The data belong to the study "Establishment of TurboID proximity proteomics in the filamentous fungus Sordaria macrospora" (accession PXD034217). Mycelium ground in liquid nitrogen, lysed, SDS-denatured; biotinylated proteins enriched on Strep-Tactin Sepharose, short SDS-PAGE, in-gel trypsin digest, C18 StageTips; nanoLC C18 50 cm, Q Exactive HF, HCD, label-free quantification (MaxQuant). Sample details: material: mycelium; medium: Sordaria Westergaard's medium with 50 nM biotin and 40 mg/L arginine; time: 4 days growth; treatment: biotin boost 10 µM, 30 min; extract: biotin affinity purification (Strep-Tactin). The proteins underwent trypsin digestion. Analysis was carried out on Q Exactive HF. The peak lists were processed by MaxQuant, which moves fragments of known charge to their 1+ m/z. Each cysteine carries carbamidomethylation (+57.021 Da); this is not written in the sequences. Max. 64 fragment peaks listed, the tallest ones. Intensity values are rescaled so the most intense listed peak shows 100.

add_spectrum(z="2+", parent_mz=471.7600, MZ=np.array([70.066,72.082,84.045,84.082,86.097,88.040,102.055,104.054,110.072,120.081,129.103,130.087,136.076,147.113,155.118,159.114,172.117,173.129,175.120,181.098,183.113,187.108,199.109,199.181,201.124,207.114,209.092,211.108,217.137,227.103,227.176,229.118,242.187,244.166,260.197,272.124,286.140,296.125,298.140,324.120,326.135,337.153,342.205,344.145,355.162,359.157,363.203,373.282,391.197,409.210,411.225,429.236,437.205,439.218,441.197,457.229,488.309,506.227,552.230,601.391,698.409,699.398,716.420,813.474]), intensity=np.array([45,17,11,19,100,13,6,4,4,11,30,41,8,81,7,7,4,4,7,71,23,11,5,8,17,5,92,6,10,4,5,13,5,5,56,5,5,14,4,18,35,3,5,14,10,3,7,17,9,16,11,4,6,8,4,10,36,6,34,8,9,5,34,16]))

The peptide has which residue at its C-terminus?
That is lysine (K).

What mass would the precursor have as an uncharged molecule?
The expression (m/z − 1.00728) × 2 evaluates to 941.505 Da.

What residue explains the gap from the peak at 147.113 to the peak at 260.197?
Gap 113.084: leucine or isoleucine (L/I), residue mass 113.084.

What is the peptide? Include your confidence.
EPS[Formyl]LDIIK
Match confidence: very likely, 90%

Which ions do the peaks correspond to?
Imm-P: 70.066
Imm-E-H2O: 84.045
Imm-K-NH3: 84.082
Imm-L/I: 86.097
Imm-D: 88.040
a1+: 102.055
y1-H2O+: 129.103
y1-NH3+: 130.087
y1+: 147.113
a2+: 199.109
int. II-CO: 199.181
int. S[Formyl]L-CO: 201.124
b2-H2O+: 209.092
int. S[Formyl]L-H2O: 211.108
b2+: 227.103
int. II: 227.176
int. S[Formyl]L: 229.118
y2-H2O+: 242.187
y2+: 260.197
b3-H2O+: 324.120
int. S[Formyl]LD-H2O: 326.135
int. LDI: 342.205
int. S[Formyl]LD: 344.145
y3+: 373.282
b4-H2O+: 437.205
int. PS[Formyl]LD: 441.197
int. S[Formyl]LDI: 457.229
y4+: 488.309
b5-H2O+: 552.230
y5+: 601.391
y6-H2O+: 698.409
y6-NH3+: 699.398
y6+: 716.420
y7+: 813.474

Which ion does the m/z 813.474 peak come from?
What appears at m/z 813.474 is y7+, namely the last 7 residues (PSLDIIK), charge 1+.

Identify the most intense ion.
m/z 86.097 is labelled Imm-L/I, which refers to the immonium ion of leucine or isoleucine.

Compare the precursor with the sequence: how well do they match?
The mass error is -1.6 ppm, as the calculated m/z is 471.7608.